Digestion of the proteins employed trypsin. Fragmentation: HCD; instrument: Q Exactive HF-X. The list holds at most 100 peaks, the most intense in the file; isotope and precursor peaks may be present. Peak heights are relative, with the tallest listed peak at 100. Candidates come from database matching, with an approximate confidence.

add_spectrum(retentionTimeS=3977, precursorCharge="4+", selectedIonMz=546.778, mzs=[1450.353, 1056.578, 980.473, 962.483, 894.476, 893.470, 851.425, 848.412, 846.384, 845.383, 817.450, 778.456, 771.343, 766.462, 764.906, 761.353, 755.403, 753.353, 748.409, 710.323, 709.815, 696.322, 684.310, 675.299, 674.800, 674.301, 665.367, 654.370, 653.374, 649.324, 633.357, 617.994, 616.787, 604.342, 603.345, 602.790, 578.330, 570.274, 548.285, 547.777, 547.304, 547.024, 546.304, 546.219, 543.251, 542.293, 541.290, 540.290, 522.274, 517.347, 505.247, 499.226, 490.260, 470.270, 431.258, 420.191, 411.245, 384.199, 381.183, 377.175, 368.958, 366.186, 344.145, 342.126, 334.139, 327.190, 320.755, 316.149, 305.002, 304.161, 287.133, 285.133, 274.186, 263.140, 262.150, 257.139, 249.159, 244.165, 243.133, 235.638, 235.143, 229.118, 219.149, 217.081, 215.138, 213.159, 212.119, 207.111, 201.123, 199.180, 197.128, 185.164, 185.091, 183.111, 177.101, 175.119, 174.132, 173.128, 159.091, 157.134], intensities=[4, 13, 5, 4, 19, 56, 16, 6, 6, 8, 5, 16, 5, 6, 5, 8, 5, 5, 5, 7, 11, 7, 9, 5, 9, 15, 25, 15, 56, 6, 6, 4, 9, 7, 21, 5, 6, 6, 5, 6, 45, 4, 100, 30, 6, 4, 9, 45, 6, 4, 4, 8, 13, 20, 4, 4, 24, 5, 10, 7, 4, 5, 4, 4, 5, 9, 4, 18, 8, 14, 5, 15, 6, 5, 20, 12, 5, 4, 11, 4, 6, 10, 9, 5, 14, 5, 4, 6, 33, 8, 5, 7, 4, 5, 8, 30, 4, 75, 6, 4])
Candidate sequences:
#1 HFVDANSGKEFDAIIEHVR (confidence 0.99)
Chemical formula: C97H146N28O30
Calculated mass: 2183.0760 Da
Observed mass: 2183.083 Da
Fragment matches: 175.119 -> y1 | 257.139 -> a2 | 274.186 -> y2 | 285.133 -> b2 | 327.190 -> y5^2+ | 334.139 -> b6-NH3^2+ | 366.186 -> b3-H2O | 377.175 -> b7-H2O^2+ | 384.199 -> b3 | 411.245 -> y3 | 499.226 -> b4 | 522.274 -> y4-H2O | 540.290 -> y4 | 541.290 -> y4 isotope | 542.293 -> y4 2nd isotope | 543.251 -> b10^2+ | 570.274 -> b5 | 616.787 -> b11^2+ | 653.374 -> y5 | 674.301 -> b12^2+ | 674.800 -> b12^2+ isotope | 675.299 -> b12^2+ 2nd isotope | 684.310 -> b6 | 709.815 -> b13^2+ | 710.323 -> b13^2+ isotope | 766.462 -> y6 | 771.343 -> b7